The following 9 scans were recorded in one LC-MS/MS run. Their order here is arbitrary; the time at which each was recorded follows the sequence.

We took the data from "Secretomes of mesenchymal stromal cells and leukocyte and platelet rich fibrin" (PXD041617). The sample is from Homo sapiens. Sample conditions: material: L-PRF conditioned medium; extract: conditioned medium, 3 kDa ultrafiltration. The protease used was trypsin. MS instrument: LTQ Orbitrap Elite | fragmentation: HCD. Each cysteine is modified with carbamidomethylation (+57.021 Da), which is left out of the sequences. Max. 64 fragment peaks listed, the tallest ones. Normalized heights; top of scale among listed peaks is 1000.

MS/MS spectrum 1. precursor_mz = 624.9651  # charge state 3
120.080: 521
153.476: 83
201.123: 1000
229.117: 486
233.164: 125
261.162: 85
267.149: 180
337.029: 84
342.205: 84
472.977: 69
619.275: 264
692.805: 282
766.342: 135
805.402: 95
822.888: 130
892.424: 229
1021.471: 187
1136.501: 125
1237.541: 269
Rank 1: DLLFFTDESGDSRGWK
Estimated confidence: secure
Could also be: none
Assignments: 120.080 imm. F; 201.123 a(2); 229.117 b(2); 233.164 int(LF-CO); 261.162 int(LF); 342.205 b(3); 619.275 y(11)²⁺; 692.805 y(12)²⁺; 766.342 y(13)²⁺; 805.402 y(7); 822.888 y(14)²⁺; 892.424 y(8); 1021.471 y(9); 1136.501 y(10); 1237.541 y(11)
tR = 115.5 min

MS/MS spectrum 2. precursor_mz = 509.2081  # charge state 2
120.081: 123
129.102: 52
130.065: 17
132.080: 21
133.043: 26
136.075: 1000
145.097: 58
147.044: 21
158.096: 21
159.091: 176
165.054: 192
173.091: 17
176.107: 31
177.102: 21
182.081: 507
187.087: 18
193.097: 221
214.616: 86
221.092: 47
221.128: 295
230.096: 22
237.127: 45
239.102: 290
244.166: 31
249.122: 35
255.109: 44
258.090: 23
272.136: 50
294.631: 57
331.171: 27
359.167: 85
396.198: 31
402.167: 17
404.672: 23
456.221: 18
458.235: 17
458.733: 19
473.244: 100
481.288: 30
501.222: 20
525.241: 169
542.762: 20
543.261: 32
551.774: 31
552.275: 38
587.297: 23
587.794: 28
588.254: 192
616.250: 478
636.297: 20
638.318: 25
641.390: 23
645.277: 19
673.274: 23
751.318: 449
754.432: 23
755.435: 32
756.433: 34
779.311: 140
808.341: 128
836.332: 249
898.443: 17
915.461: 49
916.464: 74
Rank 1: DRSPCYGY
Estimated confidence: secure
Could also be: none
Assignments: 133.043 imm. C(cam); 136.075 imm. Y; 182.081 y(1); 221.092 y(2)-H2O; 230.096 int(PC-CO); 239.102 y(2); 255.109 b(2)-NH3; 258.090 int(PC); 272.136 b(2); 331.171 a(3); 359.167 b(3); 402.167 y(3); 456.221 b(4); 501.222 int(RSPC); 588.254 a(5); 616.250 b(5); 751.318 a(6); 779.311 b(6); 808.341 a(7); 836.332 b(7)
tR = 30.6 min

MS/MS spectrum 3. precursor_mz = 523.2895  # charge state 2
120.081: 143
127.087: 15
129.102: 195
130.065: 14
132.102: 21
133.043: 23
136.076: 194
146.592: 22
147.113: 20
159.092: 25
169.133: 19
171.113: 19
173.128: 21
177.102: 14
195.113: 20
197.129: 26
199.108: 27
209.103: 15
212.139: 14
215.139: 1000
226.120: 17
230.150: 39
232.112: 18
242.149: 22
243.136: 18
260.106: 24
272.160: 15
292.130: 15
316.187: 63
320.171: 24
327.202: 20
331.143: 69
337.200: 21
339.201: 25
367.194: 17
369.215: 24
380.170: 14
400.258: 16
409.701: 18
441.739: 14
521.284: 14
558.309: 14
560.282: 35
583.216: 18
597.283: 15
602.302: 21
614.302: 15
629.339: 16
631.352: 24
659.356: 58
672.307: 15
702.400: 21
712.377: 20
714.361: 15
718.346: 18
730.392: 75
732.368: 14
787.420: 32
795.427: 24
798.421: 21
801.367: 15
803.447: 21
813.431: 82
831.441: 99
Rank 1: TKGLCVATPV
Estimated confidence: secure
Could also be: none
Assignments: 133.043 imm. C(cam); 171.113 int(GL); 197.129 y(2)-H2O; 199.108 int(TP); 212.139 b(2)-H2O; 215.139 y(2); 230.150 b(2); 232.112 int(CV-CO); 260.106 int(CV); 272.160 int(VAT); 316.187 y(3); 331.143 int(GLC); 369.215 y(4)-H2O; 400.258 b(4); 560.282 b(5); 659.356 b(6); 702.400 a(7); 712.377 b(7)-H2O; 730.392 b(7); 798.421 y(8)-H2O; 803.447 a(8); 813.431 b(8)-H2O; 831.441 b(8)
tR = 44.5 min

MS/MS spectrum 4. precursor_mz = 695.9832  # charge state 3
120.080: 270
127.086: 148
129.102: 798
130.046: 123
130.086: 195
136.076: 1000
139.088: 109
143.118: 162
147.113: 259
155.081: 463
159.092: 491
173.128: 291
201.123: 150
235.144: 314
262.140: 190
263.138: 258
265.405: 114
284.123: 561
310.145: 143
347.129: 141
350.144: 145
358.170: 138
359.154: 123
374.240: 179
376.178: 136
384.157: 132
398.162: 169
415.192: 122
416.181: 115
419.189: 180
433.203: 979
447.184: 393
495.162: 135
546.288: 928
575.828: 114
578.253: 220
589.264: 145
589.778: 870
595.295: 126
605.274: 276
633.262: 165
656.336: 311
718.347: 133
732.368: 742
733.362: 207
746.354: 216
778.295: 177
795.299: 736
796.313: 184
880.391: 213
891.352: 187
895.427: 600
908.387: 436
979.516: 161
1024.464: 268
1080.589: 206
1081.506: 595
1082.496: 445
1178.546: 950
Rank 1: DGKNYCGLPGEYWLGNDK
Estimated confidence: secure
Could also be: none
Assignments: 127.086 int(PG-CO); 129.102 y(1)-H2O; 130.086 y(1)-NH3; 136.076 imm. Y; 147.113 y(1); 155.081 int(PG); 159.092 imm. W; 262.140 y(2); 284.123 b(3)-NH3; 358.170 y(3)-H2O; 359.154 y(3)-NH3; 376.178 y(3); 398.162 b(7)²⁺; 415.192 b(4); 416.181 y(4)-NH3; 433.203 y(4); 447.184 int(PGEY); 495.162 int(NYCG); 546.288 y(5); 578.253 b(5); 589.778 y(10)²⁺; 633.262 int(PGEYW); 732.368 y(6); 746.354 int(PGEYWL); 778.295 b(7)-NH3; 795.299 b(7); 880.391 a(8); 891.352 b(8)-NH3; 895.427 y(7); 908.387 b(8); 1024.464 y(8); 1081.506 y(9); 1178.546 y(10)
tR = 89.3 min

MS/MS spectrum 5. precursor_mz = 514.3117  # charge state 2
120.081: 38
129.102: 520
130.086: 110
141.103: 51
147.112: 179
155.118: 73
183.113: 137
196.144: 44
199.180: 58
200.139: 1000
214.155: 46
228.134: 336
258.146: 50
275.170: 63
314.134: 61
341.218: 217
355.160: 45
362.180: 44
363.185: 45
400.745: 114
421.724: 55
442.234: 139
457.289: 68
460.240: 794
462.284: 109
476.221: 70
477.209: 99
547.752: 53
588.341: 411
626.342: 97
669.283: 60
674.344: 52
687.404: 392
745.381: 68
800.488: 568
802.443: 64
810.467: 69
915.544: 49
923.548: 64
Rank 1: NLLVKPSEK
Estimated confidence: secure
Could also be: none
Assignments: 129.102 y(1)-H2O; 130.086 y(1)-NH3; 147.112 y(1); 200.139 a(2); 228.134 b(2); 258.146 y(2)-H2O; 314.134 int(PSE); 341.218 b(3); 363.185 y(3); 400.745 y(7)²⁺; 442.234 y(4)-H2O; 457.289 y(8)²⁺; 460.240 y(4); 687.404 y(6); 800.488 y(7)
tR = 25.8 min

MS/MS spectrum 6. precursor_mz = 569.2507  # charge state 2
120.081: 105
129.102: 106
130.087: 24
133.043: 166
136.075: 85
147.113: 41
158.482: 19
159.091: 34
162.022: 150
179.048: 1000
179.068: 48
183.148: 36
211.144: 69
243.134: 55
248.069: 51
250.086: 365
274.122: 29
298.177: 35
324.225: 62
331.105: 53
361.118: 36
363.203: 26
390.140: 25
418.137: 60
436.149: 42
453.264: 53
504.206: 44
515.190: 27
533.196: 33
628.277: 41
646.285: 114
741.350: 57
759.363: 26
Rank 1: CSTSPLLEAC
Estimated confidence: secure
Could also be: none
Assignments: 133.043 a(1); 179.048 y(1); 183.148 int(PL-CO); 211.144 int(PL); 243.134 int(LE); 248.069 b(2); 250.086 y(2); 298.177 int(SPL); 324.225 int(PLL); 331.105 b(3)-H2O; 361.118 y(3)-H2O; 418.137 b(4)-H2O; 436.149 b(4); 515.190 b(5)-H2O; 533.196 b(5); 628.277 b(6)-H2O; 646.285 b(6); 741.350 b(7)-H2O; 759.363 b(7)
tR = 70.9 min

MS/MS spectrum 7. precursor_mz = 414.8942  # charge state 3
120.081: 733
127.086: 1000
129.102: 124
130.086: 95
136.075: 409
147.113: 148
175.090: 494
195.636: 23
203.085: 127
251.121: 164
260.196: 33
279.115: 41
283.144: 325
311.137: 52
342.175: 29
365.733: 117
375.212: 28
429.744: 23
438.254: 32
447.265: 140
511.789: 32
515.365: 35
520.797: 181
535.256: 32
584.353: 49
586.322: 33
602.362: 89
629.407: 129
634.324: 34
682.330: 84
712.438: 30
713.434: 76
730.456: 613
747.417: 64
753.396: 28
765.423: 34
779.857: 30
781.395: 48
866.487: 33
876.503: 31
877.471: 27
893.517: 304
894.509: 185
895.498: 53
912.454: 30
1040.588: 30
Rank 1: AMFYTNRVLK
Estimated confidence: secure
Could also be: none
Assignments: 120.081 imm. F; 129.102 y(1)-H2O; 130.086 y(1)-NH3; 136.075 imm. Y; 147.113 y(1); 175.090 a(2); 203.085 b(2); 251.121 int(MF-CO); 260.196 y(2); 279.115 int(MF); 283.144 int(FY-CO); 311.137 int(FY); 365.733 y(6)²⁺; 438.254 y(7)-H2O²⁺; 447.265 y(7)²⁺; 511.789 y(8)-H2O²⁺; 515.365 y(4); 520.797 y(8)²⁺; 586.322 y(9)²⁺; 629.407 y(5); 712.438 y(6)-H2O; 713.434 y(6)-NH3; 730.456 y(6); 876.503 y(7)-NH3; 893.517 y(7); 1040.588 y(8)
tR = 42.3 min

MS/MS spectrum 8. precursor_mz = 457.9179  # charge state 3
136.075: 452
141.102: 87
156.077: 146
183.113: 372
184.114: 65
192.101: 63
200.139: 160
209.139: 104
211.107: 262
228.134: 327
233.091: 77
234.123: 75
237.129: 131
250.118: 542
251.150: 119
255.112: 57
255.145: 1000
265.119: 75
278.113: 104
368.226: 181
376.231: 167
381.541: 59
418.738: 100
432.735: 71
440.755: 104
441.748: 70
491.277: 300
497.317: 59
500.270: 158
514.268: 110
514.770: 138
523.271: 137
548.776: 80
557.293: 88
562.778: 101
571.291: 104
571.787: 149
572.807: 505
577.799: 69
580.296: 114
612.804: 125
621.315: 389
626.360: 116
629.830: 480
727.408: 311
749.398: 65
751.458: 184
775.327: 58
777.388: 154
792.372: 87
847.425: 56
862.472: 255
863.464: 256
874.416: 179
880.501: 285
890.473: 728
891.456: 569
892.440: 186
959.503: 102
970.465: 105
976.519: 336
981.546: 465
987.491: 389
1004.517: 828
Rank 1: INYTEGRAVLHV
Estimated confidence: secure
Could also be: none
Assignments: 136.075 imm. Y; 200.139 a(2); 211.107 b(2)-NH3; 228.134 b(2); 250.118 int(NY-CO); 251.150 int(LH); 255.145 y(2); 265.119 int(YT); 278.113 int(NY); 368.226 y(3); 376.231 y(7)²⁺; 440.755 y(8)²⁺; 491.277 y(9)²⁺; 572.807 y(10)²⁺; 621.315 y(11)-NH3²⁺; 629.830 y(11)²⁺; 751.458 y(7); 880.501 y(8); 976.519 a(9); 981.546 y(9); 987.491 b(9)-NH3; 1004.517 b(9)
tR = 51.6 min

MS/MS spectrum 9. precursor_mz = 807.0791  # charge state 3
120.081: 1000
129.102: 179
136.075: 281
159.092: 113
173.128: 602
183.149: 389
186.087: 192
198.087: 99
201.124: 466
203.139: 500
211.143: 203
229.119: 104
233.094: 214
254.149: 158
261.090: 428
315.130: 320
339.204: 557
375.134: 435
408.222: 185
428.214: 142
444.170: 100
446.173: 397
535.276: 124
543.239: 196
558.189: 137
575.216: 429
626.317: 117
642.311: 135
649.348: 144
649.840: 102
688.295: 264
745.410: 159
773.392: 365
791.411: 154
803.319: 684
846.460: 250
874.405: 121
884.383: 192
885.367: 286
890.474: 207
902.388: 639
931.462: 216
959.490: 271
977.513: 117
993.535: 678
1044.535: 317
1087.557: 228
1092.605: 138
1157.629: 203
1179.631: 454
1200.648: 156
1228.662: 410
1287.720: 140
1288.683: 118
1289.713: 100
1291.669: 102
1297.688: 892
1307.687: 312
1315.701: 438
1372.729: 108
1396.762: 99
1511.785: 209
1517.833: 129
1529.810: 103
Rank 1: MENAELDVPIQSVFTRDLASIA
Estimated confidence: secure
Could also be: none
Assignments: 120.081 imm. F; 173.128 int(SI-CO); 183.149 int(PI-CO); 186.087 int(NA); 201.124 int(SI); 203.139 y(2); 211.143 int(PI); 229.119 int(LD); 233.094 a(2); 261.090 b(2); 315.130 int(ENA); 339.204 int(PIQ); 375.134 b(3); 428.214 int(NAEL); 444.170 int(ENAE); 446.173 b(4); 558.189 b(5)-NH3; 575.216 b(5); 688.295 b(6); 745.410 y(7); 803.319 b(7); 846.460 y(8); 884.383 b(8)-H2O; 885.367 b(8)-NH3; 902.388 b(8); 993.535 y(9); 1092.605 y(10); 1179.631 y(11); 1307.687 y(12); 1517.833 y(14)
tR = 155.2 min